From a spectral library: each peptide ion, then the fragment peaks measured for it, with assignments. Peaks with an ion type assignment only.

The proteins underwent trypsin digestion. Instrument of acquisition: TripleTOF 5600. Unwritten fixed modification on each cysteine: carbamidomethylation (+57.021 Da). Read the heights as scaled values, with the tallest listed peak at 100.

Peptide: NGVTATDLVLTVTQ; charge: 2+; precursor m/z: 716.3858
<peaks>
#1 130.052 / 21 (y1-NH3)
#2 147.077 / 38 (y1)
#3 172.072 / 18 (b2)
#4 230.116 / 18 (y2-H2O)
#5 231.094 / 18 (y2-NH3)
#6 248.125 / 100 (y2)
#7 271.137 / 21 (b3)
#8 372.185 / 13 (b4)
#9 415.257 / 16 (LTVT internal)
#10 426.195 / 13 (b5-NH3)
#11 448.246 / 21 (y4)
#12 561.321 / 28 (y5)
#13 755.370 / 13 (b8-NH3)
#14 772.382 / 23 (b8)
#15 871.466 / 38 (b9)
</peaks>
Posterior probability: 99%